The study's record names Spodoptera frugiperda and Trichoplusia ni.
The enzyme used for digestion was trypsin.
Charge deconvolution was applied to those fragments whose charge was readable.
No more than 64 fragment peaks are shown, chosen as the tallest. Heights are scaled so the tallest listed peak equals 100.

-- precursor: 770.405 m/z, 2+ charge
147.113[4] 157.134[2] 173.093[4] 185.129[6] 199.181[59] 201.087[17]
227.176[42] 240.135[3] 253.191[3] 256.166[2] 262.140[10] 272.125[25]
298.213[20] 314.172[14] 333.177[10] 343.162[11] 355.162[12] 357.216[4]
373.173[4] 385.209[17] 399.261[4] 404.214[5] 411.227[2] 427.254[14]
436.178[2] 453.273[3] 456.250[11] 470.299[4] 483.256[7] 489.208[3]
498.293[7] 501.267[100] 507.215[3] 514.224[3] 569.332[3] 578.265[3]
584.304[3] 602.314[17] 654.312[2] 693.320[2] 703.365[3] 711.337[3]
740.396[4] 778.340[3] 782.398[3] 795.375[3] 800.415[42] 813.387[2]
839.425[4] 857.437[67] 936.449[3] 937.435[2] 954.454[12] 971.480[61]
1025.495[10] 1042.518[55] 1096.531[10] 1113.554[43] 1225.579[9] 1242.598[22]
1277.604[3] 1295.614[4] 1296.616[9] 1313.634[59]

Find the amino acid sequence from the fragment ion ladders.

Precursor m/z = 770.405, charge = 2+, neutral mass = 1538.795 Da.

y series, read from the C-terminus, beginning at water plus a proton (19.018):
y1 147.113: +128.095 = K
y2 262.140: +115.027 = D
y3 333.177: +71.037 = A
y4 404.214: +71.037 = A
y5 501.267: +97.053 = P
y6 602.314: +101.047 = T
y7 703.365: +101.051 = T
y8 800.415: +97.050 = P
y9 857.437: +57.022 = G
y10 971.480: +114.043 = N
y11 1042.518: +71.038 = A
y12 1113.554: +71.036 = A
y13 1242.598: +129.044 = E
y14 1313.634: +71.036 = A
Mass difference, last y ion to MH+: 226.17 = tentatively L/I + L/I

Series: b; read from: N-terminus; start: a proton (1.007):
b2 227.176: +226.169 = tentatively L/I + L/I
b3 298.213: +71.037 = A
b4 427.254: +129.041 = E
b5 498.293: +71.039 = A
b6 569.332: +71.039 = A
b8 740.396: +171.064 = maybe G + N; order not shown

Result: <gap 226.169>AEAANGPTTPAADK, incomplete where a mass is shown.

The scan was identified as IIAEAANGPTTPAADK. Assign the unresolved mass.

- II: calculated 226.168, observed 226.169
Its calculated mass is 1538.794 Da, and the precursor gives 1538.795.

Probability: 99%
Peak identities:
  501.267 y5
  857.437 y9
  971.480 y10
  1313.634 y14
  199.181 a2
  1042.518 y11
  1113.554 y12
  800.415 y8
  227.176 b2
  272.125 internal AEA
  1242.598 y13
  298.213 b3
  201.087 internal AE
  385.209 internal IAEA
  602.314 y6
  427.254 b4
  314.172 internal IAE
  954.454 y10-NH3
  355.162 internal PAAD
  343.162 internal AEAA
  333.177 y3
  1025.495 y11-NH3
  1096.531 y12-NH3
  262.140 y2
  1296.616 y14-NH3
  1225.579 y13-NH3
  483.256 y5-H2O
  498.293 b5
  185.129 internal IA
  404.214 y4
  173.093 internal AE-CO
  839.425 y9-H2O
  1295.614 y14-H2O
  399.261 a4
  740.396 b8
  470.299 a5
  147.113 y1
  569.332 b6
  703.365 y7
  782.398 y8-H2O
  584.304 y6-H2O
  240.135 internal PAA
  157.134 internal IA-CO